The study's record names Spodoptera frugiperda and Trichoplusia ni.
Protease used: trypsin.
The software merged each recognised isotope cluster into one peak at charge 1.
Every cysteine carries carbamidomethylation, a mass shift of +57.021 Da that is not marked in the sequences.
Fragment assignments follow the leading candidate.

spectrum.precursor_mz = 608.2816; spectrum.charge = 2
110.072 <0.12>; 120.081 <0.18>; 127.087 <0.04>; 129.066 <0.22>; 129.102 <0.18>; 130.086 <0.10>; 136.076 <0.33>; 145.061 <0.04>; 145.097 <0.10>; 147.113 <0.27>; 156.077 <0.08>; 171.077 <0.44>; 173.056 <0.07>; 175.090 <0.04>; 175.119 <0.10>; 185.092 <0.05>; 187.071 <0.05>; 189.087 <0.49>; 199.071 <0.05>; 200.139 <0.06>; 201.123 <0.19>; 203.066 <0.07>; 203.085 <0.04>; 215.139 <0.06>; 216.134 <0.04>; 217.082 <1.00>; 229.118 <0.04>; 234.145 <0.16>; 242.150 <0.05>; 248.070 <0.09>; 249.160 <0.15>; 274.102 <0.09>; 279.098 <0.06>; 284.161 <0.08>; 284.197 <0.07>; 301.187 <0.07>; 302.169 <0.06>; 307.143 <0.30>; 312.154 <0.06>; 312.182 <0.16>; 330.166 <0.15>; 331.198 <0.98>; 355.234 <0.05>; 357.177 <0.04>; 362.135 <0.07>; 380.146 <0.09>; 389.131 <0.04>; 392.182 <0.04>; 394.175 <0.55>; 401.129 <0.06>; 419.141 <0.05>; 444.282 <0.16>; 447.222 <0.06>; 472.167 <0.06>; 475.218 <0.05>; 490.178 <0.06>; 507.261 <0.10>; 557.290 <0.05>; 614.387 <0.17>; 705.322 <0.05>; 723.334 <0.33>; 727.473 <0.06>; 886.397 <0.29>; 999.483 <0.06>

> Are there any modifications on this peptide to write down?
Negative.

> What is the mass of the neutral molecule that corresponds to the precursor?
It is 1214.549 Da, since (m/z − 1.00728) × 2 gives that value.

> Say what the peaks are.
147.113 -> y1+ | 307.143 -> y2+ | 394.175 -> y3+ | 507.261 -> y4+ | 723.334 -> y6+ | 886.397 -> y7+ | 999.483 -> y8+ | 217.082 -> b2+ | 330.166 -> b3+ | 129.102 -> y1-H2O+ | 130.086 -> y1-NH3+ | 705.322 -> y6-H2O+ | 199.071 -> b2-H2O+ | 312.154 -> b3-H2O+ | 475.218 -> b4-H2O+ | 189.087 -> a2+ | 302.169 -> a3+ | 201.123 -> internal IS | 215.139 -> internal TI | 229.118 -> internal DL | 248.070 -> internal SC | 279.098 -> internal YD | 362.135 -> internal YDT-H2O | 380.146 -> internal YDT | 392.182 -> internal DLY | 136.076 -> Imm-Y

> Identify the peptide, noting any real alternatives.
TDLYDTISCK
Match probability: 99%

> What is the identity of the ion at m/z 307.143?
The ion observed at m/z 307.143 is y2+. It represents the last 2 residues (CK), charge 1+.